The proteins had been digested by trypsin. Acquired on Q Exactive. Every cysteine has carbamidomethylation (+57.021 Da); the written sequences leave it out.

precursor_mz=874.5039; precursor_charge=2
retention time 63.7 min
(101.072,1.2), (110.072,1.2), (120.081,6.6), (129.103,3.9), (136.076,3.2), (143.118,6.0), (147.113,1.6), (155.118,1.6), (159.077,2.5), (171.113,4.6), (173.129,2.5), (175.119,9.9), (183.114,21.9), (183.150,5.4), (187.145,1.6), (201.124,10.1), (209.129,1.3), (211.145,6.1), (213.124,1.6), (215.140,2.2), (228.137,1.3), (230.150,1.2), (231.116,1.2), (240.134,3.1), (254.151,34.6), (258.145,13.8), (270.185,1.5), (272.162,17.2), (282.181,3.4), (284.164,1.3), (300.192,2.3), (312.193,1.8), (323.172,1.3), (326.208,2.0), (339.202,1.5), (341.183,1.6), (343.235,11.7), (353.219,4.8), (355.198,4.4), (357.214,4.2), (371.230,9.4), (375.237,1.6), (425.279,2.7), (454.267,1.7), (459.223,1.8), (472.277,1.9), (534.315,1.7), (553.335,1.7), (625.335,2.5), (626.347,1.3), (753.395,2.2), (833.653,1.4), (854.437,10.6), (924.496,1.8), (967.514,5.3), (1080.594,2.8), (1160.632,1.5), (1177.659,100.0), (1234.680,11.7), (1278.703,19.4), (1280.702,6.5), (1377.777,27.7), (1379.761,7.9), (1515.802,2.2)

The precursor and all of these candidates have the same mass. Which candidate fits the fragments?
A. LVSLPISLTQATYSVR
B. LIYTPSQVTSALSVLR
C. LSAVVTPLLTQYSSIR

C

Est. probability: 99%
Peak assignments: 101.072 [imm Q], 136.076 [imm Y], 143.118 [internal AV-CO], 159.077 [internal SA], 171.113 [internal AV], 173.129 [a2], 175.119 [y1], 183.114 [b2-H2O], 183.150 [internal PL-CO], 187.145 [internal LT-CO], 201.124 [b2], 211.145 [internal PL], 215.140 [internal LT], 240.134 [internal SAV-H2O], 254.151 [b3-H2O], 258.145 [internal SAV], 272.162 [b3], 282.181 [internal VVT-H2O], 300.192 [internal VVT], 312.193 [internal TPL], 343.235 [a4], 353.219 [b4-H2O], 357.214 [internal SAVV], 371.230 [b4], 375.237 [y3], 425.279 [internal TPLL], 553.335 [b6-H2O], 625.335 [y5], 753.395 [y6], 854.437 [y7], 967.514 [y8], 1080.594 [y9], 1160.632 [y10-NH3], 1177.659 [y10], 1278.703 [y11], 1377.777 [y12]